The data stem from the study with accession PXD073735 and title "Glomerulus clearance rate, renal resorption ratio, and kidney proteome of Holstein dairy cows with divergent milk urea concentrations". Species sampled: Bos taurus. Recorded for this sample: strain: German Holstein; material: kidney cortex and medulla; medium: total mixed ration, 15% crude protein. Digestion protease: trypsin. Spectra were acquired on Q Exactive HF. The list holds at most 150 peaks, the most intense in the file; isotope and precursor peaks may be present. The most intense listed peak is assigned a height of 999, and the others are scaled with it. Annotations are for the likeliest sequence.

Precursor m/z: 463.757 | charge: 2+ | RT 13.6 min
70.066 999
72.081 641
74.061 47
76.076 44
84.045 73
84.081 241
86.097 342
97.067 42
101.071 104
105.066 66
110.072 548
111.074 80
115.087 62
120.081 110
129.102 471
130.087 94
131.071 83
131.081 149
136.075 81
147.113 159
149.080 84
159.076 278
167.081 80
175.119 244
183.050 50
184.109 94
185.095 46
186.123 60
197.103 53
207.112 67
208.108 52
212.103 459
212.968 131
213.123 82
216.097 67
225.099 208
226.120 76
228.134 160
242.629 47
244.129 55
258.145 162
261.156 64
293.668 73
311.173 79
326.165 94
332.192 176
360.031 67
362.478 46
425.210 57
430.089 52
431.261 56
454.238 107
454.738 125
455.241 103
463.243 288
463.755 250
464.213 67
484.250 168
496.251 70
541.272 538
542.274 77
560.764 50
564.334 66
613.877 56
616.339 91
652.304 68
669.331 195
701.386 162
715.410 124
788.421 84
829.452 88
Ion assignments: 70.066 (immonium P), 72.081 (immonium V), 84.081 (immonium K-NH3), 129.102 (y1-H2O), 130.087 (y1-NH3), 147.113 (y1), 184.109 (a2), 212.103 (b2), 244.129 (y2-NH3), 261.156 (y2), 311.173 (b3), 332.192 (y3), 425.210 (b4), 431.261 (y4), 463.755 (prec²⁺), 496.251 (b5), 616.339 (y6), 715.410 (y7), 829.452 (y8)
Potential peptides:
1) PNVNAVANK, firm
Mods: none | Elemental formula: C39H67N13O13 | Theoretical neutral mass: 925.4981 Da | Bonds covered: 8 of 8 | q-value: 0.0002 | From protein: Myotubularin (MTM1, A6QLT4) | Location: 281-289 | Taxon: Bos taurus | Precursor neutral mass: 925.499 Da | Order taken from the database: none